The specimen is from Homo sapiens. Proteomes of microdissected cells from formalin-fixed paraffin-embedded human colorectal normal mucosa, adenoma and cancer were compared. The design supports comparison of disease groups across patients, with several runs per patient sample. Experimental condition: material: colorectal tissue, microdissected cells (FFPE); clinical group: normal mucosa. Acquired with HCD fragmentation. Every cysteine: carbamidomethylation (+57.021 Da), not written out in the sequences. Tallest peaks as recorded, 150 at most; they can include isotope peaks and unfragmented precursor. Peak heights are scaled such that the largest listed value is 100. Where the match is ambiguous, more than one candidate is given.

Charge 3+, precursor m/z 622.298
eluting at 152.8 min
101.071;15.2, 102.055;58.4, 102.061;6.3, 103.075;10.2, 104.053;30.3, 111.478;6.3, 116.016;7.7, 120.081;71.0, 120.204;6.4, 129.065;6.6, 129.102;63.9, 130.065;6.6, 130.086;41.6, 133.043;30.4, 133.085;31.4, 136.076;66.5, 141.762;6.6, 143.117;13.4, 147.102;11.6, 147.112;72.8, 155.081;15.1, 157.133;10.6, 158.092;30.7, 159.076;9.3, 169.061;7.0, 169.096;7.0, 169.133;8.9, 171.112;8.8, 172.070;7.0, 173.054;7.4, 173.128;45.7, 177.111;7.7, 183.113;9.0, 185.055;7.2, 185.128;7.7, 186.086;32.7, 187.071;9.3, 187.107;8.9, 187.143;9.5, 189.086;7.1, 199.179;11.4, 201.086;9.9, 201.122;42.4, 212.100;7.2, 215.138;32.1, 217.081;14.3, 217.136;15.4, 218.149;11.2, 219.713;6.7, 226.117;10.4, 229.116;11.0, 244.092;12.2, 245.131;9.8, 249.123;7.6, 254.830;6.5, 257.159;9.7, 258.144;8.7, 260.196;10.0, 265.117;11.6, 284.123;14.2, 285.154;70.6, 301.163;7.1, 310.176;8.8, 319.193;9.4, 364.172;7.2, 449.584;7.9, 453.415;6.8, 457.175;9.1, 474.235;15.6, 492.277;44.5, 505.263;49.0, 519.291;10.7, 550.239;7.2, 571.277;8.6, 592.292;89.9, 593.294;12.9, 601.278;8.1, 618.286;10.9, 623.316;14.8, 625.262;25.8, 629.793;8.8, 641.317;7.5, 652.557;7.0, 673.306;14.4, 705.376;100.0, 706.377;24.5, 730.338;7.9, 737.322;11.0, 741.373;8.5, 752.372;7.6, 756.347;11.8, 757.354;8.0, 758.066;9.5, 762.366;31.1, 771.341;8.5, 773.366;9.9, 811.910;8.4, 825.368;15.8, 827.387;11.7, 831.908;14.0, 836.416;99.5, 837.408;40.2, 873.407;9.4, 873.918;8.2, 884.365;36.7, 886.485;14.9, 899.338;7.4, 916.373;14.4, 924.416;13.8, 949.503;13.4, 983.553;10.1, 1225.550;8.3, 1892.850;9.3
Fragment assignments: {"102.055": "imm E", "104.053": "imm M", "129.102": "y1-H2O", "130.086": "y1-NH3", "133.043": "imm C(cam)", "147.112": "y1", "158.092": "a2", "169.061": "b2-NH3", "186.086": "b2", "201.122": "y2-NH3", "218.149": "y2", "244.092": "int(DGA)", "257.159": "a3", "258.144": "int(LSG)", "285.154": "b3", "319.193": "y3", "505.263": "y5", "592.292": "y6", "593.294": "y6 isotope", "641.317": "b7", "705.376": "y7", "706.377": "y7 isotope", "756.347": "b8", "757.354": "b8 isotope", "836.416": "y8", "899.338": "b9-NH3", "916.373": "b9", "949.503": "y9"}
Peptide call: NAVLDGADCIMLSGETAK
Reliability: almost certain, 99%
Modifications: only the fixed ones | Molecular formula: C76H129N21O29S2 | Calculated monoisotopic mass: 1863.8706 Da | Share of listed intensity explained: 46% | Cleavages seen: 12 of 17 | Stretches of unproven order: N1-A2, L4-A7, G14-E15